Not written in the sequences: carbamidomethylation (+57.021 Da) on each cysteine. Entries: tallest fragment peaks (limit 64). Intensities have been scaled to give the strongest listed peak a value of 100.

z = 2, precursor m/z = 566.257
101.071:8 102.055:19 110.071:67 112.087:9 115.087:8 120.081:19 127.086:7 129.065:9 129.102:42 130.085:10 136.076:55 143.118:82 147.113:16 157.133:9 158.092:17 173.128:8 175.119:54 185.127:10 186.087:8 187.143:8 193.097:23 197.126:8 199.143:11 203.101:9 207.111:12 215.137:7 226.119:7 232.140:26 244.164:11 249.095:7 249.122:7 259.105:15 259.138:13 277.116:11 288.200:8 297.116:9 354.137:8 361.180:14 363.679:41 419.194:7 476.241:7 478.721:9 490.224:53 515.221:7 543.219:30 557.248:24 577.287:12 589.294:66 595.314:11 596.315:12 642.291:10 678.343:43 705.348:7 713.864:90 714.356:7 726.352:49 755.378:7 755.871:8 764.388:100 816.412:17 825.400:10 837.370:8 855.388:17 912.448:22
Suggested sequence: [+27.9949]-FTEHVEEGR - 0.90
Modifications: formylation on the N-terminus
Chemical formula: C48H70N14O18
Explained intensity: 42%
Bonds covered: 8 of 8
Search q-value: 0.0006
Taxon: Mus musculus
Matched peaks: immonium E at 102.055 | immonium H at 110.071 | immonium R-NH3 at 112.087 | immonium F at 120.081 | y1-NH3 at 158.092 | y1 at 175.119 | y2 at 232.140 | a2 at 249.122 | b2-H2O at 259.105 | b2 at 277.116 | y3 at 361.180 | y6^2 at 363.679 | y7-H2O^2 at 419.194 | y8^2 at 478.721 | y4 at 490.224 | a4 at 515.221 | b4 at 543.219 | precursor-H2O^2 at 557.248 | y5 at 589.294 | b5 at 642.291 | y6 at 726.352 | y7 at 855.388

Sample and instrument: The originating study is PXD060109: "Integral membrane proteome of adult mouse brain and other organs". Species: Mus musculus. The digestion used trypsin.